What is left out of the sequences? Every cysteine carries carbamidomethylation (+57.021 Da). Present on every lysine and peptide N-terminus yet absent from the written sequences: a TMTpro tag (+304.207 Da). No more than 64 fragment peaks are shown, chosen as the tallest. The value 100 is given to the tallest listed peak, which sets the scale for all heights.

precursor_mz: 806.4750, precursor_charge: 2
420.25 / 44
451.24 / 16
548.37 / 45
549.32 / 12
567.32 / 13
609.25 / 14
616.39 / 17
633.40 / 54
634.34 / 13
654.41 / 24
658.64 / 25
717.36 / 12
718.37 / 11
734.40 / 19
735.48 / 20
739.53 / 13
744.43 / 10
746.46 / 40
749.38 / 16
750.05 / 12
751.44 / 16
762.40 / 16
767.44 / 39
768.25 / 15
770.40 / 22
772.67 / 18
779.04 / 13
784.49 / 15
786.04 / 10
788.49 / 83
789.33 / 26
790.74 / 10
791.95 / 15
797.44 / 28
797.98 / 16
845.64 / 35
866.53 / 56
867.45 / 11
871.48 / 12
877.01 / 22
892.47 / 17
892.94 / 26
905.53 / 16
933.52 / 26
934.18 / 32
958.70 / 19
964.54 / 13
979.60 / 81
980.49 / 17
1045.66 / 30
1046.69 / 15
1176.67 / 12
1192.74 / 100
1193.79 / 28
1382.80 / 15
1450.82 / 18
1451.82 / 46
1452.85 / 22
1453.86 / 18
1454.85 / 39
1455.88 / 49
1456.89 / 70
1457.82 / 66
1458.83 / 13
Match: DFSLVLPLTFR
Chance of being right: 0.99
PTMs: only the fixed ones; Molecular formula: C71[13C]7H123N15[15N]2O19; Matched intensity: 42%; Cleavages seen: 6 of 10; Protein's organism: Homo sapiens; Precursor neutral mass: 1610.935 Da
Peak annotations:
m/z 420.25: b1
m/z 567.32: b2
m/z 616.39: y5-17
m/z 633.40: y5
m/z 634.34: y5+i
m/z 654.41: b3
m/z 739.53: a4
m/z 746.46: y6
m/z 749.38: b4-18
m/z 767.44: b4
m/z 768.25: b4+i
m/z 797.44: parent-18^2
m/z 845.64: y7
m/z 866.53: b5
m/z 867.45: b5+i
m/z 958.70: y8
m/z 979.60: b6
m/z 980.49: b6+i
m/z 1045.66: y9
m/z 1046.69: y9+i
m/z 1192.74: y10
m/z 1193.79: y10+i

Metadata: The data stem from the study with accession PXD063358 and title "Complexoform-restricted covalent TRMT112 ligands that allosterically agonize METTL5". Sample from Homo sapiens. The sample: strain: Ramos; material: cells; extract: streptavidin enrichment of probe-labelled proteins (protein-directed ABPP); method: TMT multiplex, MS3, Orbitrap; multiplexed conditions: DMSO or competitors FWG-1A, FWG-1B, FWG-2A, FWG-2B (50 µM, 3 h) followed by alkyne probes FWG-3A, FWG-3B, FWG-4A, FWG-4B (10 µM, 1 h); fraction: 01. Peptides were generated by digestion with trypsin. Fragmentation was carried out by CID. The fragment scans are low resolution (about ±0.5 m/z).